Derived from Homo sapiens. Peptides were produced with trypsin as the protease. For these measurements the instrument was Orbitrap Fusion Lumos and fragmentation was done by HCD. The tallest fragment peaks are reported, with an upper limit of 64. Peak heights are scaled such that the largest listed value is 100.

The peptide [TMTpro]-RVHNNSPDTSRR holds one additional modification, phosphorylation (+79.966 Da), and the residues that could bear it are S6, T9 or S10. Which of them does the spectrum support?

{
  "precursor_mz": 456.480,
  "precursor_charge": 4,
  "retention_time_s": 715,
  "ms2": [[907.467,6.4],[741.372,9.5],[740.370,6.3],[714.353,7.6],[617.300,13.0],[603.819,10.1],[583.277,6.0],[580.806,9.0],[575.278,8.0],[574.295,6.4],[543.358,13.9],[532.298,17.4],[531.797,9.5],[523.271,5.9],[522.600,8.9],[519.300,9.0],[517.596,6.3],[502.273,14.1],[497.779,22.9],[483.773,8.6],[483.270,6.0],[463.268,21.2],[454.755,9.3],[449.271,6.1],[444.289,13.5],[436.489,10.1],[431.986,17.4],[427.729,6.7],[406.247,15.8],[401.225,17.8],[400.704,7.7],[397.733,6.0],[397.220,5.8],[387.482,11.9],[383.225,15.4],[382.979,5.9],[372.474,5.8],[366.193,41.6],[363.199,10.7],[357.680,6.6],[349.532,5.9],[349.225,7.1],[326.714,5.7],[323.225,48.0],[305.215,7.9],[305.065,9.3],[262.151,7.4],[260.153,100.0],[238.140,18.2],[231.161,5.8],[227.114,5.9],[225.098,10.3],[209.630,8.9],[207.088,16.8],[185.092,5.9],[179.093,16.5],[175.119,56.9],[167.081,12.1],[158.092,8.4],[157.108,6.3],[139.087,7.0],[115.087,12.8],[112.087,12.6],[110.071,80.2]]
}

The modification is on S6: [TMTpro]-RVHNNS[Phospho]PDTSRR. Ion(s) y4^2 at 260.153, y6^2 at 366.193 and y4 at 519.300: match for S6, no match for T9. Looking at y4^2 at 260.153, y6^2 at 366.193 and y4 at 519.300, the match is with S6, not with S10.

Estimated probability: 99%
Fragment matches: 110.071: imm. H | 112.087: imm. R-NH3 | 157.108: y1-H2O | 158.092: y1-NH3 | 175.119: y1 | 209.630: y3^2 | 231.161: b1^2 | 260.153: y4^2 | 305.215: tag ion | 349.225: b3^2 | 357.680: y6-NH3^2 | 366.193: y6^2 | 397.733: b4-NH3^2 | 400.704: y7-H3PO4^2 | 401.225: y3-NH3 | 406.247: b4^2 | 431.986: p-H3PO4^4 | 454.755: b5-NH3^2 | 463.268: b5^2 | 497.779: b6-H3PO4^2 | 502.273: y4-NH3 | 519.300: y4 | 543.358: b2-NH3 | 583.277: y10-H3PO4^2 | 603.819: b8-H3PO4^2 | 617.300: y5-NH3 | 714.353: y6-NH3